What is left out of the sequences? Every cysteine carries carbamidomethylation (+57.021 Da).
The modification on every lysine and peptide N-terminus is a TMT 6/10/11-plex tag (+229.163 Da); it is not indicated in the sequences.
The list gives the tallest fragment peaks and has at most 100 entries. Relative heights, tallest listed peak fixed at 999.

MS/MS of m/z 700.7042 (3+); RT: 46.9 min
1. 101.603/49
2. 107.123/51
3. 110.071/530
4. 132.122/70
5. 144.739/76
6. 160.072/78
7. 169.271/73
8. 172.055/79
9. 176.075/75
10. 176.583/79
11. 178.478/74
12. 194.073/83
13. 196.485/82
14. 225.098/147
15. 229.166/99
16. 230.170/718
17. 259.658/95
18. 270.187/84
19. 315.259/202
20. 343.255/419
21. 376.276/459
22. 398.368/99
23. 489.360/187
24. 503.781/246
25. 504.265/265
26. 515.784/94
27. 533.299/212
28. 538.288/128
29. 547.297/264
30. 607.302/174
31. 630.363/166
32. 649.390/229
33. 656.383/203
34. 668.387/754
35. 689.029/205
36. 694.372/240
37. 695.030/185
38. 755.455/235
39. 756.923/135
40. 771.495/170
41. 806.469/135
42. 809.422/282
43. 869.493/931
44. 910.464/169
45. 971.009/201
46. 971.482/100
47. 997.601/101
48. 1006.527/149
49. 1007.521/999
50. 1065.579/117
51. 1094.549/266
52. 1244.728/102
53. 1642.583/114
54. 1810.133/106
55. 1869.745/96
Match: IPESVNHSPTCCLK (0.99)
Elemental formula: C84[13C]8H152N22[15N]2O27S2; Precursor mass error: -0.1 ppm; Matched intensity: 62%; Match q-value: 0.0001; Protein's organism: Felis catus; Precursor neutral mass: 2099.091 Da; Order not fixed by the main ion series: P2-S4
Annotated peaks: 110.071 is imm H | 225.098 is HS internal | 230.170 is intact tag | 315.259 is a1 | 343.255 is b1 | 376.276 is y1 | 489.360 is y2 | 503.781 is b7^2+ | 504.265 is y6^2+ | 538.288 is b8-H2O^2+ | 547.297 is b8^2+ | 607.302 is y8-H2O^2+ | 649.390 is y3 | 656.383 is b4 | 695.030 is prec-NH3^3+ | 755.455 is b5 | 809.422 is y4 | 869.493 is b6 | 910.464 is y5 | 1007.521 is y6 | 1094.549 is y7

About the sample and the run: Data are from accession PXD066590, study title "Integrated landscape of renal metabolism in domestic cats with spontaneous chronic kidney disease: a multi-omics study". Species sampled: Felis catus. Conditions of this sample: material: kidney medulla. The digesting enzyme was trypsin. Source instrument: Orbitrap Fusion Lumos.